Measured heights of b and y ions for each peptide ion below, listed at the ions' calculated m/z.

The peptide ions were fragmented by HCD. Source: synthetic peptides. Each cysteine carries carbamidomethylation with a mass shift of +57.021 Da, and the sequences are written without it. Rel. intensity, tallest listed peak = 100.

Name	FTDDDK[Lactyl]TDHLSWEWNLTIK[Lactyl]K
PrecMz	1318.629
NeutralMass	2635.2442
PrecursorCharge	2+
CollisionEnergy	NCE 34
      M/Z    height Annotation
   147.11      12.7        y1
   347.23     100.0        y2
   561.36      22.2        y4
  1147.45      25.1        b9
  1260.54      18.2       b10

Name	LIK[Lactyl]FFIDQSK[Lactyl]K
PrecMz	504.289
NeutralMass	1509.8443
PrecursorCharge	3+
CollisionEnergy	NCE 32
      M/Z    height Annotation
   147.11      57.0        y1
   227.18      11.3        b2
   339.18       8.6      y5^2
   347.23      27.1        y2
   427.29      81.0        b3
   434.26      69.7        y3
   562.32      46.0        y4
   574.36      67.2        b4
   677.35     100.0        y5
   721.43      49.2        b5
   790.43      14.2        y6
  1084.57       8.7        y8

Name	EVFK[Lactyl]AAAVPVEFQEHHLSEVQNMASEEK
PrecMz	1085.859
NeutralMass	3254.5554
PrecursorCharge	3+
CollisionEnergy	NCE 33
      M/Z    height Annotation
   147.11      10.6        y1
   229.12      24.9        b2
   276.16       9.1        y2
   376.19       6.0        b3
   492.23      22.3        y4
   563.27      18.1        y5
   576.30       8.1        b4
   647.34       9.9        b5
   694.31       7.1        y6
   718.38      15.3        b6
   789.41      12.6        b7
   808.35       8.1        y7
   936.41       8.8        y8
  1021.97      10.8     y17^2
  1035.48       6.3        y9
  1164.52       5.3       y10
  1184.55     100.0     y20^2
  1234.08      20.3     y21^2
  1251.55      14.0       y11
  1269.60      11.2     y22^2
  1305.12      26.4     y23^2
  1340.64      15.3     y24^2
  1364.64      10.5       y12
  1501.70      17.7       y13
  1617.82      15.2       b14
  1767.80       4.1       y15

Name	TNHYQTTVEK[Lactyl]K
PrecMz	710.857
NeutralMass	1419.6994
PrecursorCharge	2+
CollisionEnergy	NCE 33
      M/Z    height Annotation
   147.11      77.1        y1
   347.23     100.0        y2
   353.16      80.2        b3
   603.31      68.6      y9^2
   905.49      45.0        y7
  1068.56      75.8        y8

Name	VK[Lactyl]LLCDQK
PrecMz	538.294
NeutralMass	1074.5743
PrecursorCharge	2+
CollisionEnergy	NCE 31
      M/Z    height Annotation
   147.11      27.8        y1
   275.17      31.9        y2
   275.62       0.7      y4^2
   300.19     100.0        b2
   390.20      13.7        y3
   413.28      31.0        b3
   488.76       1.2      y7^2
   526.36       7.6        b4
   776.40       2.4        y6

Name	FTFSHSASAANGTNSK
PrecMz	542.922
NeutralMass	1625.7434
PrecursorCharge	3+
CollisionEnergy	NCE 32
      M/Z    height Annotation
   147.11      87.8        y1
   249.12      44.5        b2
   253.63       1.3      y5^2
   310.64       7.3      b5^2
   348.19      24.2        y3
   354.16      35.1      b6^2
   381.69       3.9      y8^2
   389.68       4.7      b7^2
   425.21       3.3      y9^2
   433.20       4.7      b8^2
   449.24      21.0        y4
   468.71       4.2      b9^2
   483.22      14.8        b4
   504.23       2.8     b10^2
   504.24       2.8     y11^2
   506.26      48.5        y5
   572.77      32.4     y12^2
   616.29      27.3     y13^2
   620.30     100.0        y6
   640.29       3.5     b13^2
   689.82      42.1     y14^2
   691.34      67.8        y7
   740.34      11.0     y15^2
   762.37      43.0        y8
   849.41      55.2        y9
   865.38      23.6        b8
   920.44      27.7       y10
   936.42      15.0        b9
  1007.46      85.1       b10
  1007.48      85.1       y11

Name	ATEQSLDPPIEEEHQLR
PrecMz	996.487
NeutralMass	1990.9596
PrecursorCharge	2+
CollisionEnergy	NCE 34
      M/Z    height Annotation
   173.09       4.7        b2
   175.12      41.8        y1
   288.20       5.7        y2
   302.13       4.1        b3
   416.26       3.5        y3
   553.32       7.6        y4
   575.80       8.0      y9^2
   624.32      28.6     y10^2
   682.36       4.7        y5
   811.41       4.0        y6
   940.45       5.3        y7
  1053.53       5.7        y8
  1150.59      17.6        y9
  1247.64     100.0       y10
  1362.66       9.7       y11
  1475.75       4.4       y12

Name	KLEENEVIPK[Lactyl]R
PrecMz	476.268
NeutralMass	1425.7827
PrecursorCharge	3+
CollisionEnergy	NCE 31
      M/Z    height Annotation
   175.12      75.0        y1
   236.65      15.9      y3^2
   242.19       2.2        b2
   293.19       4.5      y4^2
   307.66       1.1      b5^2
   371.23       6.3        b3
   372.18       2.0      b6^2
   375.24       2.5        y2
   407.25       0.3      y6^2
   472.29     100.0        y3
   500.27       5.5        b4
   585.37      29.6        y4
   614.31       4.7        b5
   684.44       4.9        y5
   743.36      35.8        b6
   842.43      25.3        b7
   955.51       1.8        b8

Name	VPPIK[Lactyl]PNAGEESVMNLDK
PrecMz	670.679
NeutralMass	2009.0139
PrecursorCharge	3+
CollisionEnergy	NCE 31
      M/Z    height Annotation
   147.11     100.0        y1
   197.13      62.4        b2
   262.14      60.0        y2
   294.18       8.0        b3
   375.22      19.4        y3
   407.27      16.3        b4
   409.74      27.5      b7^2
   445.26      42.6      b8^2
   489.27      44.5        y4
   561.26       3.4     y10^2
   602.81      22.2     b11^2
   607.38      71.9        b5
   620.31      85.4        y5
   653.80      23.7     y12^2
   719.38      56.9        y6
   806.41      50.0        y7
   818.48       6.7        b7
   874.95       7.4     b16^2
   889.51      10.2        b8
   907.45       1.8     y16^2
   932.46      13.1     b17^2
   935.45      43.4        y8
   946.54      28.1        b9
  1064.49      10.4        y9
  1075.58       3.2       b10
  1121.51      30.0       y10
  1192.55       1.9       y11
  1204.62       3.6       b11

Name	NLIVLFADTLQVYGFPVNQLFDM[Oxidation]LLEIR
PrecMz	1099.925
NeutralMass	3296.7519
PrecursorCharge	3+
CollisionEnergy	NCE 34
      M/Z    height Annotation
   175.12      37.3        y1
   228.13      64.5        b2
   288.20       9.8        y2
   341.22      16.0        b3
   417.25      22.9        y3
   440.29     100.0        b4
   553.37      18.7        b5

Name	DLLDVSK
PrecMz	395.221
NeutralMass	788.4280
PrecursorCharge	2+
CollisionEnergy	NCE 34
      M/Z    height Annotation
   147.11      44.4        y1
   229.12      54.8        b2
   234.14     100.0        y2
   333.21      46.9        y3
   342.20       3.1        b3
   448.24      41.5        y4
   561.32      66.4        y5

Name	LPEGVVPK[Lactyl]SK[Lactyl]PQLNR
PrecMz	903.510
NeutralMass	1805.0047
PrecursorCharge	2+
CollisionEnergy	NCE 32
      M/Z    height Annotation
   175.12      12.9        y1
   211.14       7.0        b2
   289.16       4.8        y2
   340.19       8.7        b3
   397.21       7.2        b4
   402.25       2.1        y3
   496.28      26.0        b5
   530.30       1.3        y4
   595.34      20.8        b6
   606.34      16.2      y9^2
   627.36      19.4        y5
   655.88       3.6     y10^2
   692.40       0.3        b7
   705.41       0.4     y11^2
   827.47       2.1        y6
   846.97       1.1     y14^2
   892.51       0.4        b8
   914.51      10.4        y7
  1114.62       2.0        y8
  1211.67     100.0        y9
  1276.71       1.1       b11
  1310.74      15.2       y10
  1409.81       1.6       y11
  1466.83       5.1       y12
  1595.88       1.3       y13
  1692.93       0.6       y14

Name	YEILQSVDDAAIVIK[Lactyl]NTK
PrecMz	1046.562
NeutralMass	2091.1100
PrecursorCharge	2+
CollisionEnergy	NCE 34
      M/Z    height Annotation
   147.11       3.0        y1
   248.16       5.6        y2
   293.11     100.0        b2
   362.20      18.3        y3
   406.20      32.5        b3
   519.28       4.4        b4
   562.32      33.7        y4
   675.40      27.9        y5
   774.47      22.1        y6
   887.56       9.1        y7
   958.59       8.8        y8
  1029.63       7.0        y9
  1144.66      10.0       y10
  1259.68      15.8       y11
  1358.75       8.5       y12
  1445.78      17.9       y13
  1573.84       6.0       y14
  1686.93       2.1       y15